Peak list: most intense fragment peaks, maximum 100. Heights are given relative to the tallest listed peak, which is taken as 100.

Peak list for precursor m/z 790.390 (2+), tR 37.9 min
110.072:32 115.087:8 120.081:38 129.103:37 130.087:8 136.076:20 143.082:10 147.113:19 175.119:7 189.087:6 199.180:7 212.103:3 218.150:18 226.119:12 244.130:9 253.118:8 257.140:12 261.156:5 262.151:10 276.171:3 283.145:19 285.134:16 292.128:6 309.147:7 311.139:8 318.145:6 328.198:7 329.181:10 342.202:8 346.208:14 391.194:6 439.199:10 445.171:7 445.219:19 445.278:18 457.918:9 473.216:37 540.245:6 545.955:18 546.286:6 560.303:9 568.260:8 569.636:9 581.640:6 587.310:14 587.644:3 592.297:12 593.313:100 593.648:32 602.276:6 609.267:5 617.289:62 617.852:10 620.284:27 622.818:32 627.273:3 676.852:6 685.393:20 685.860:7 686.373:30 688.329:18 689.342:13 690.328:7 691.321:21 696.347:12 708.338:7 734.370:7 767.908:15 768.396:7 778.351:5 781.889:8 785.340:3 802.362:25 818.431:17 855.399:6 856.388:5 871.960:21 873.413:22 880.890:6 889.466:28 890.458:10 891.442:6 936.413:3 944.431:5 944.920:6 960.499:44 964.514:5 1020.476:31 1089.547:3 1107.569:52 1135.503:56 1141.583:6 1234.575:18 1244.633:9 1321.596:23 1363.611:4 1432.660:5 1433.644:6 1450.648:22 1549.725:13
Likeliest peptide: TSFHFASLEDVQAK - 0.99
Mods: none; Matched intensity: 48%; Cleavages seen: 12 of 13; Observed mass: 1578.765 Da; Order not shown by the fragments: T1-S2
Ions assigned: 110.072 = Imm-H; 120.081 = Imm-F; 129.103 = y1-18; 130.087 = y1-17; 147.113 = y1; 189.087 = b2; 218.150 = y2; 257.140 = FH-28 internal; 285.134 = FH internal; 318.145 = b3-18; 328.198 = y3-18; 329.181 = y3-17; 346.208 = y3; 445.219 = a4; 445.278 = y4; 473.216 = b4; 560.303 = y5; 568.260 = b10^2+; 602.276 = b5-18; 620.284 = b5; 622.818 = y11^2+; 689.342 = y6; 691.321 = b6; 696.347 = y12^2+; 708.338 = b13-18^2+; 778.351 = b7; 781.889 = parent-17^2+; 873.413 = b8-18; 889.466 = y8; 891.442 = b8; 960.499 = y9; 1020.476 = b9; 1089.547 = y10-18; 1107.569 = y10; 1135.503 = b10; 1234.575 = b11; 1244.633 = y11

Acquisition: Sample from Homo sapiens. Fragmentation was carried out by HCD.